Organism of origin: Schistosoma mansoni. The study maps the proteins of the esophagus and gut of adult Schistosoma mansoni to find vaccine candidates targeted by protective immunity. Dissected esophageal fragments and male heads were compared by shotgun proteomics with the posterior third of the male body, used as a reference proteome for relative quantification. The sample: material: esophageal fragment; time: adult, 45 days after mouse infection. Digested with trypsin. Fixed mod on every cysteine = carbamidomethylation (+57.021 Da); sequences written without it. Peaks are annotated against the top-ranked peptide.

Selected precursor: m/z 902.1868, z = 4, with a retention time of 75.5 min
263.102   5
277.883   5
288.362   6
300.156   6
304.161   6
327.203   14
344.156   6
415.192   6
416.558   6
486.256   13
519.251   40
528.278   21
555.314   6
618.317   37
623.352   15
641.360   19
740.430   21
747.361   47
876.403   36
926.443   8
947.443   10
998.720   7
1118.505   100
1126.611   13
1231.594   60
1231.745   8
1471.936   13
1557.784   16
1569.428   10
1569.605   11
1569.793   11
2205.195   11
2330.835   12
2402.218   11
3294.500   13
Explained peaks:
304.161 y2 +ER
519.251 y4 +SQ
618.317 y5 +V
747.361 y6 +E
876.403 y7 +E
947.443 y8 +A
1118.505 y10 +GN
1231.594 y11 +L
1557.784 y14 +PTK
415.192 b5
528.278 b6 +L
641.360 b7 +I
740.430 b8 +V
1126.611 b12
623.352 b7-H2O
263.102 int FD
300.156 int LAD
327.203 int PTK
344.156 int TGGQ
Best candidate: ATGGQLIVSLADMEGDEVFDPTKLGNAEEVSQER (confidence 0.90)
PTMs: none; Molecular formula: C152H245N41O58S; Calculated monoisotopic mass: 3604.7203 Da; Error: -0.6 ppm; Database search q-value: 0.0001; Measured neutral mass: 3604.718 Da; Order taken from the database: A1-Q5, S9-D12, M13-D20, P21-K23, G25-N26, S31-Q32, E33-R34